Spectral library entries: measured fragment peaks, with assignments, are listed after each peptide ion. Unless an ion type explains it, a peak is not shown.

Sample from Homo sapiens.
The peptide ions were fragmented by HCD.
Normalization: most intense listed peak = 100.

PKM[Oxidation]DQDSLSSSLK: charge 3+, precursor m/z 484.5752
129.103 28 y1-18
130.087 17 y1-17
147.114 20 y1
173.129 21 int SL-28
175.072 5 int SS
201.125 5 int SL
226.156 10 b2
244.094 16 int DQ
244.614 8 b4(2+)
260.198 16 y2
262.105 7 int SSS
347.231 14 y3
366.158 3 b6(2+)
434.263 20 y4
488.220 11 b4
503.286 6 y5-18
521.296 100 y5
634.380 30 y6
668.822 7 y12-18(2+)
721.414 25 y7
801.317 3 b7-17
836.438 11 y8
Confidence: 0.99